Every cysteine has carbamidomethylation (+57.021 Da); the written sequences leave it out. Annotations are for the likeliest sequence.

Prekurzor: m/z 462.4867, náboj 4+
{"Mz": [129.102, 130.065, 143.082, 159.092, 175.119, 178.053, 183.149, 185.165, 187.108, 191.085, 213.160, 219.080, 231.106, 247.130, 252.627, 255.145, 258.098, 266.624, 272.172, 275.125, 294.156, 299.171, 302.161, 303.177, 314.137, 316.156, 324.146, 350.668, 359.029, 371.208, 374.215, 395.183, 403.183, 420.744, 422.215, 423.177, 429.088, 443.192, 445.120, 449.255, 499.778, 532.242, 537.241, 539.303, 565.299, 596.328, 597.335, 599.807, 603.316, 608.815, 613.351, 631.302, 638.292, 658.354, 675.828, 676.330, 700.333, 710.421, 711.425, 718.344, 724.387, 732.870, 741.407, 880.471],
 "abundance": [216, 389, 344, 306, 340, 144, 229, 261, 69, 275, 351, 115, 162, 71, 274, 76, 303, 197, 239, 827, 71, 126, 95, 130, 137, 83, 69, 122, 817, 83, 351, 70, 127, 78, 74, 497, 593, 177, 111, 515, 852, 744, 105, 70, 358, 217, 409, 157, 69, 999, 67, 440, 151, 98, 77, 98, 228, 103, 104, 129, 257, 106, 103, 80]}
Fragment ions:
159.092,imm. W
175.119,y1
187.108,internal-VS
191.085,internal-SM-CO
219.080,internal-SM
231.106,b3 2+
247.130,a2
255.145,y2-NH3
266.624,b4 2+
272.172,y2
275.125,b2
316.156,b5 2+
324.146,internal-HW
350.668,b6-H2O 2+
371.208,y6 2+
395.183,internal-HWA
420.744,y7 2+
443.192,b3-H2O
449.255,y8 2+
499.778,y9 2+
532.242,b4
539.303,y4-NH3
565.299,y10 2+
596.328,y5-NH3
599.807,y11-H2O 2+
608.815,y11 2+
613.351,y5
658.354,y12 2+
700.333,b6-H2O
718.344,b6
724.387,y6-NH3
741.407,y6
880.471,y8-NH3
Rank 1: HHWAVSMTGVQGQRPR
Est. probability: 0.99
Modifications: none; Theoretical neutral mass: 1845.9169 Da; Precursor mass error: +0.4 ppm; Matched intensity: 53%; Backbone bonds with an ion: 12 of 15; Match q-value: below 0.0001; Protein match: 30s ribosomal protein S17-like protein (LtaPh_3538600, A0A640KTH7); Protein's organism: Leishmania tarentolae; Measured neutral mass: 1845.918 Da; Order not fixed by the main ion series: G12-R14

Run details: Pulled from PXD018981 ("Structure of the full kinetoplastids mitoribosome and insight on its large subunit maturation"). Organisms in this study: Leishmania tarentolae and Trypanosoma cruzi cruzi. The protease here was trypsin. Spectra were recorded on Q Exactive using HCD fragmentation.